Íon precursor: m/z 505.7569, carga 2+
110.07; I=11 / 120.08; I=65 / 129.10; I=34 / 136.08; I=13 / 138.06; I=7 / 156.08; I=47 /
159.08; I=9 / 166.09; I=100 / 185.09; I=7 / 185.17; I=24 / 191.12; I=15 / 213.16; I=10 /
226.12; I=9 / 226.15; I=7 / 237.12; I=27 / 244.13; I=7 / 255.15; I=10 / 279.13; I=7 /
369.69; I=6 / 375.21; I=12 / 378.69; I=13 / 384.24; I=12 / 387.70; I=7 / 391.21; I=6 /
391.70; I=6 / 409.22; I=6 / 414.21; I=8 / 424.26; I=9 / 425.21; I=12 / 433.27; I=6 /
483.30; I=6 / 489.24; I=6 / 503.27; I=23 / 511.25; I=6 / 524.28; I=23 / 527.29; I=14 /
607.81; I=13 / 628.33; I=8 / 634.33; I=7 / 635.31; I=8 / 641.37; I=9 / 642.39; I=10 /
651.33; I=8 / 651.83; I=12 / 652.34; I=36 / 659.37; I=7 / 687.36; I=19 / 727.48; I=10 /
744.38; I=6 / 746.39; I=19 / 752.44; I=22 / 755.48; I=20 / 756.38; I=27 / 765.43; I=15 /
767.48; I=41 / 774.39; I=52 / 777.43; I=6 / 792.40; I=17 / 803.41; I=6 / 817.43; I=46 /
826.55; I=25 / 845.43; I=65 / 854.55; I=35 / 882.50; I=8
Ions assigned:
ion	m/z
y1 +F	166.09
y2 +A	237.12
y7	792.40
b3 +AFR	375.21
b4 +Q	503.27
b6 +PS	687.36
b7 +S	774.39
b7++	387.70
b8 +A	845.43
b7-H2O	756.38
b7-H2O++	378.69
b8-H2O++	414.21
a2	191.12
a7	746.39
a8	817.43
imm. F	120.08
Ranked matches:
1. AFRQPSSAF | near certain, 99%
Elemental formula: C46H67N13O13; Monoisotopic mass: 1009.4981 Da; Precursor error: +1.1 ppm; Matched intensity: 45%; Bond coverage: 6 of 8; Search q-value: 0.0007; Order taken from the database: A1-F2, P5-S6

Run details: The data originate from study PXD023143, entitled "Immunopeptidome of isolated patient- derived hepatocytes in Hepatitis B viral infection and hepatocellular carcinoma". The sample derives from Homo sapiens. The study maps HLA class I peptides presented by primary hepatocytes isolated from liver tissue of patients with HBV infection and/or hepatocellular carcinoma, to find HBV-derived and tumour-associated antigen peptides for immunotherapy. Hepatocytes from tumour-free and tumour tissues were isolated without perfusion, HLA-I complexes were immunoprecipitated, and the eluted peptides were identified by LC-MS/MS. Sample conditions: extract: HLA-I bound peptides (immunoprecipitation). Which protease was used? None; the peptides were measured undigested. Instrument and fragmentation method: Orbitrap Fusion Lumos, HCD.